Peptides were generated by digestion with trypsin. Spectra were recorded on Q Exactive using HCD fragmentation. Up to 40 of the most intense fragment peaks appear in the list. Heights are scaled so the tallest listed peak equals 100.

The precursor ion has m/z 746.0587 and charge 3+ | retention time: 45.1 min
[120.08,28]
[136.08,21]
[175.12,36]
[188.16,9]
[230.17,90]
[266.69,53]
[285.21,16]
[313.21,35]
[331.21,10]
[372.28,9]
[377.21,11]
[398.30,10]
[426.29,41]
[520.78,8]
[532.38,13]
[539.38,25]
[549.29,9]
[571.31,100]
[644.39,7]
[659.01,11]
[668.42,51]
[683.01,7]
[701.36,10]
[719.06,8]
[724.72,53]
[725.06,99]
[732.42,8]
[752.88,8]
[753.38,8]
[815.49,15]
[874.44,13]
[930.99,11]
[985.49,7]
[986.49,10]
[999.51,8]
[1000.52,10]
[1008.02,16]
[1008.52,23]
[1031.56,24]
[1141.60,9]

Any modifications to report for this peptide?
Yes. The peptide carries the following: a TMT 6/10/11-plex tag on the N-terminus, oxidation on M1 and a TMT 6/10/11-plex tag on K13.

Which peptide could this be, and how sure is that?
(+229.16)-M(+15.99)LLEFTDTSYEEK(+229.16)R
How sure: confident, 99%

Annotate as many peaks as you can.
{"175.12": "y1", "532.38": "y2", "266.69": "y2²⁺", "331.21": "y3²⁺", "520.78": "y6²⁺", "1141.60": "y7", "571.31": "y7²⁺", "752.88": "y10²⁺", "377.21": "b1", "732.42": "b4", "644.39": "y3-NH3", "426.29": "b2-CH4SO", "539.38": "b3-CH4SO", "668.42": "b4-CH4SO", "815.49": "b5-CH4SO", "1031.56": "b7-CH4SO", "724.72": "prec-CH4SO³⁺", "120.08": "immonium F", "136.08": "immonium Y", "230.17": "tag ion", "725.06": "prec-CH4SO³⁺ M+1", "753.38": "y10²⁺ M+1"}

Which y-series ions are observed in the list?
y1, y2, y3, y6, y7 and y10.

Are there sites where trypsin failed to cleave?
1 found, after K13.

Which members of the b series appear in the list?
b1 and b4.

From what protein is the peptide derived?
Glutathione S-transferase Mu 5 (Gstm5, P48774), residues 22 to 35.